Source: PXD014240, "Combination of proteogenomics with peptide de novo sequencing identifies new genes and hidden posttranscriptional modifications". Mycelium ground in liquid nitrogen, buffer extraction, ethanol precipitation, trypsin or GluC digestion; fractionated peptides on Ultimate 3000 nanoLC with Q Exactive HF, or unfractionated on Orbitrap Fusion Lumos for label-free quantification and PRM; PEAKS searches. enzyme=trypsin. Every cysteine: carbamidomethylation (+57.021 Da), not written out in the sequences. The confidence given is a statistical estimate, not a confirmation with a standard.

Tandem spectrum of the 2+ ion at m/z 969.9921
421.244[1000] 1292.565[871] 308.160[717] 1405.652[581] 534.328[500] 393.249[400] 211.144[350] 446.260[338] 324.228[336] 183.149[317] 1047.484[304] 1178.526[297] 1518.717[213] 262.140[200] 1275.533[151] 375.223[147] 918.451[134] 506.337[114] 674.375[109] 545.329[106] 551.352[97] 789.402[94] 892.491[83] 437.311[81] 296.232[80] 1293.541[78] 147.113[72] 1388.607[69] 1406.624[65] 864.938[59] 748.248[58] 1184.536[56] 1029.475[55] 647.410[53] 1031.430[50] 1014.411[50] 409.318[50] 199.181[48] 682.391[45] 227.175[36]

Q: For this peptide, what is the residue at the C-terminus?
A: Lysine, written K.

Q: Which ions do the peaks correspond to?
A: 147.113 is y1 +K; 262.140 is y2 +D; 375.223 is y3 +L; 446.260 is y4 +A; 545.329 is y5 +V; 674.375 is y6 +E; 789.402 is y7 +D; 1047.484 is y9 +EE; 1178.526 is y10 +M; 1292.565 is y11 +N; 1405.652 is y12 +L; 864.938 is y15(2+) +PLL; 308.160 is b3 +[Gln->pyro-Glu]-QVP; 421.244 is b4 +L; 534.328 is b5 +L; 647.410 is b6 +L; 892.491 is b8 +NM; 1029.475 is y9-H2O; 1275.533 is y11-NH3; 393.249 is a4; 506.337 is a5; 183.149 is internal PL-CO; 199.181 is internal LL-CO; 211.144 is internal PL; 227.175 is internal LL; 324.228 is internal PLL; 437.311 is internal PLLL; 551.352 is internal PLLLN; 682.391 is internal PLLLNM

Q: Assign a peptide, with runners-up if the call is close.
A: [Gln->pyro-Glu]-QVPLLLNMEEDEVALDK, probability 0.99

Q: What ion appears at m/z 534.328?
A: At m/z 534.328 the ion is b5, which denotes the first 5 residues (QVPLL), charge 1+.

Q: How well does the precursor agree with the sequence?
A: m/z calculated: 969.9901. Resulting error: +2.1 ppm.

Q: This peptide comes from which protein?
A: Probable vacuolar protein sorting-associated protein 16 homolog (SMACR_00085, A0A8S8ZK09), residues 536 to 552.